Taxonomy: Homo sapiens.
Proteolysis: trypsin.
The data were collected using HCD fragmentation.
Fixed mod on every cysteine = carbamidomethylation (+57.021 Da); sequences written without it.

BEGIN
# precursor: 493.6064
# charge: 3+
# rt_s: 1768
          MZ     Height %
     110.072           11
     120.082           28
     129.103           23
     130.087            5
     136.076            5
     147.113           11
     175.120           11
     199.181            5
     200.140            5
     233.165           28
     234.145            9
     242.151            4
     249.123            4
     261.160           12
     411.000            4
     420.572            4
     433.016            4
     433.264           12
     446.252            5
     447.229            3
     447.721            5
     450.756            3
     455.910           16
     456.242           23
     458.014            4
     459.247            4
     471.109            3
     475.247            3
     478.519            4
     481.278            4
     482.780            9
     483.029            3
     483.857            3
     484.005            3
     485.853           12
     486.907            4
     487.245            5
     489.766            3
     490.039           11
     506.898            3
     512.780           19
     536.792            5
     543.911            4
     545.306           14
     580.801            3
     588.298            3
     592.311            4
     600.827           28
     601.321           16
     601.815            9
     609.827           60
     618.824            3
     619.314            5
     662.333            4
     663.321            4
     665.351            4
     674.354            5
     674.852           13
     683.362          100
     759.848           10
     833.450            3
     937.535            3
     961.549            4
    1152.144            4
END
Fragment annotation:
* 120.08 = F immonium
* 129.10 = y1-H2O+
* 130.09 = y1-NH3+
* 147.11 = y1+
* 233.17 = a2+
* 234.15 = y2+
* 261.16 = b2+
* 455.91 = y11+++
* 456.24 = y11+++ 13C
* 459.25 = b7++
* 481.28 = y8++
* 536.79 = y9-NH3++
* 545.31 = y9++
* 600.83 = y10-H2O++
* 609.83 = y10++
* 674.35 = y11-H2O++
* 674.85 = y11-NH3++
* 683.36 = y11++
* 833.45 = y7+
* 961.55 = y8+
Peptide: IFEQKDRLSQSK
Est. probability: 99%
Elemental formula: C64H107N19O21 | Bonds covered: 8 of 11 | Precursor neutral mass: 1477.797 Da | Residues the ladder does not order: D6-R7, L8-Q10